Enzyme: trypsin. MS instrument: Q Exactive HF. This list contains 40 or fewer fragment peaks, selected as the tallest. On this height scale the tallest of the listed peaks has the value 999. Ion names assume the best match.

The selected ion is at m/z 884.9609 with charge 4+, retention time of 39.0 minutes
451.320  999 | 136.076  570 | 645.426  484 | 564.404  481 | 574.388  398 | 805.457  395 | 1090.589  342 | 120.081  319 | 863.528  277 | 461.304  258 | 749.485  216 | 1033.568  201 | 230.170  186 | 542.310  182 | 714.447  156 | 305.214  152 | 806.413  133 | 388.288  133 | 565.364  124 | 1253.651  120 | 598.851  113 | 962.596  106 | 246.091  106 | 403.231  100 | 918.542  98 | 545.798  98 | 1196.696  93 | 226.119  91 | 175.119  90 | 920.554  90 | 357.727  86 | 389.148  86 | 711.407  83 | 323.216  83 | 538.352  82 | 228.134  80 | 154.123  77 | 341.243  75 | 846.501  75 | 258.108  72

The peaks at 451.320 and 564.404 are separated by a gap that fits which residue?
Measured gap 113.084 versus residue mass 113.084: a match to leucine or isoleucine (L/I).

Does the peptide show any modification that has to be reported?
Yes. The peptide carries the following: a TMTpro tag on the N-terminus, carbamidomethylation on C5 and a TMTpro tag on K26.

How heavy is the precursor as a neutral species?
The m/z less the proton mass (1.00728), all multiplied by 4, is 3535.814 Da.

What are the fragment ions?
451.320,y1 +K[TMTpro]
564.404,y2 +L
749.485,y4 +GQ
863.528,y5 +N
962.596,y6 +V
461.304,b2 +[TMTpro]-GV
574.388,b3 +L
645.426,b4 +A
805.457,b5 +C[Carbamidomethyl]
918.542,b6 +L
1033.568,b7 +D
1090.589,b8 +G
1253.651,b9 +Y
846.501,y5-17
228.134,internal-NI
246.091,internal-MN
258.108,internal-EQ
389.148,internal-C[Carbamidomethyl]LD
136.076,imm Y
305.214,intact tag

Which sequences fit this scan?
[TMTpro]-GVLAC[Carbamidomethyl]LDGYMNIALEQTEEYVNGQLK[TMTpro] [almost certain, 99%]

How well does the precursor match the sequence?
The computed m/z is 884.9620; the error is therefore -1.2 ppm.